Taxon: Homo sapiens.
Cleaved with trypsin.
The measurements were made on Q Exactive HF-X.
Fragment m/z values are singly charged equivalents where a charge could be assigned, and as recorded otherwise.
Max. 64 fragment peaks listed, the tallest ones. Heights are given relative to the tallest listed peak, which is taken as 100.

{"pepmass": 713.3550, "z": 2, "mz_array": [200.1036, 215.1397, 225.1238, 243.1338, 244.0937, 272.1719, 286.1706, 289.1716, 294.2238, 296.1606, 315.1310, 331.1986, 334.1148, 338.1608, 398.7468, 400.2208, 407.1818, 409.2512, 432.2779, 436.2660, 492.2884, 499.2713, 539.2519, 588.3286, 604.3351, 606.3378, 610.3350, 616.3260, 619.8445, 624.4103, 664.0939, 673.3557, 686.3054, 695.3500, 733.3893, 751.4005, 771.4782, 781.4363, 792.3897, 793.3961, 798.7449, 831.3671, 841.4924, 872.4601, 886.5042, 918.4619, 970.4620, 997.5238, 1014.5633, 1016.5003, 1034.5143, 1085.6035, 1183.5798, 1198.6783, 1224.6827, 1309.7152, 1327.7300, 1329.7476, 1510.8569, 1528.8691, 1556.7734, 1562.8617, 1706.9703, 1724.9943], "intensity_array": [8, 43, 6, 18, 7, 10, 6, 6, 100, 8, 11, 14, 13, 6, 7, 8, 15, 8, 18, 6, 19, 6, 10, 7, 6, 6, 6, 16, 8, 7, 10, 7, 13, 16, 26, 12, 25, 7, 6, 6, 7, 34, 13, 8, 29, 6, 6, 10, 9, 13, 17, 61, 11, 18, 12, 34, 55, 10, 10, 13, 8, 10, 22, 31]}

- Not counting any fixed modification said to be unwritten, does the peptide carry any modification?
  Yes, a SILAC label on K7, phosphorylation on T8 and a heavy SILAC label on R11.

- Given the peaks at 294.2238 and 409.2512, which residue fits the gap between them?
  The distance between the peaks is 115.0274, which fits the residue mass of aspartate (D), 115.0269.

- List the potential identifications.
  EIAQDFK(+4.03)T(+79.97)DLR(+6.02)
Est. probability: 99%
Also possible: none

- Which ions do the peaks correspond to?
  200.10 -> int AQ, 215.14 -> a2, 225.12 -> b2-H2O, 243.13 -> b2, 244.09 -> int QD, 286.17 -> a3, 294.22 -> y2, 296.16 -> b3-H2O, 315.13 -> int AQD, 409.25 -> y3, 492.29 -> y4-H3PO4, 539.25 -> b5-H2O, 624.41 -> y5-H3PO4, 686.31 -> b6-H2O, 771.48 -> y6-H3PO4, 886.50 -> y7-H3PO4, 1014.56 -> y8-H3PO4, 1034.51 -> b9-H3PO4, 1085.60 -> y9-H3PO4, 1183.58 -> y9, 1198.68 -> y10-H3PO4

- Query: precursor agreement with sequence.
  Calculation gives m/z 713.3546, hence an error of +0.6 ppm.

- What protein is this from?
  Histone H3.3 (H3-3A, P84243), residues 74 to 84 (other genes whose proteins hold it: 3).